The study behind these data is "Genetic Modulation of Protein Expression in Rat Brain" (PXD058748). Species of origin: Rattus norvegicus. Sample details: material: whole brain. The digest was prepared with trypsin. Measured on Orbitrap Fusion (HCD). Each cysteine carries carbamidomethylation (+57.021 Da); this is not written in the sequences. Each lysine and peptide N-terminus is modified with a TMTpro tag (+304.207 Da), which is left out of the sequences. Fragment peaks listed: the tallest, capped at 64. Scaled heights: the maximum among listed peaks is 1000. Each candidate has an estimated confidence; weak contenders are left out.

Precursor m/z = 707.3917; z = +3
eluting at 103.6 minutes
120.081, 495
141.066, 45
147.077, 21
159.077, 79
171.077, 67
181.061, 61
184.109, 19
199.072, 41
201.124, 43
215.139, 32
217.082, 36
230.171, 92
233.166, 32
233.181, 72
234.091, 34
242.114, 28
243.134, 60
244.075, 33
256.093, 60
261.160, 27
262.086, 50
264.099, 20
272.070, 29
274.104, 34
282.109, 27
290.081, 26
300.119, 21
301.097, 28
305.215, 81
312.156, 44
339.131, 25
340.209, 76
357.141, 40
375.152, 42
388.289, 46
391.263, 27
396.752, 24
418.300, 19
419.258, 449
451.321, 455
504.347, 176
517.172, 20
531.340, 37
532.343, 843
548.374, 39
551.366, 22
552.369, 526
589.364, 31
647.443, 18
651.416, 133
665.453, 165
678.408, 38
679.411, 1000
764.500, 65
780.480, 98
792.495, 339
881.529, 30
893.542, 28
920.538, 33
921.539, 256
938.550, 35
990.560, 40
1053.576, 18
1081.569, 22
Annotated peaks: 120.08 is Imm-F; 141.07 is int. TG-18; 159.08 is int. TG; 199.07 is int. TD-18; 215.14 is int. LT; 217.08 is int. TD; 233.17 is int. IF-28; 234.09 is int. CT-28; 243.13 is int. IE; 244.08 is int. CT-18; 256.09 is int. GTD-18; 261.16 is int. IF; 262.09 is int. CT; 272.07 is int. EC-18; 274.10 is int. GTD; 290.08 is int. EC; 305.22 is whole tag; 375.15 is int. TGTD; 391.26 is a1; 419.26 is b1; 451.32 is y1; 504.35 is a2; 532.34 is b2; 552.37 is y2; 647.44 is y3-18; 651.42 is a3; 665.45 is y3; 679.41 is b3; 764.50 is a4; 780.48 is y4; 792.50 is b4; 881.53 is y5; 893.54 is a5; 920.54 is y6-18; 921.54 is b5; 938.55 is y6; 1053.58 is a6; 1081.57 is b6
Proposed sequence: NIFIECTGTDLTK
Confidence: 0.99
Runners-up: nothing close
Mods: only the fixed ones
Chemical formula: C81[13C]14H156N18[15N]4O29S
Theoretical neutral mass: 2119.1480 Da
Matched intensity: 86%
Cleavages seen: 12 of 12
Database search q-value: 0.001
Order taken from the database: none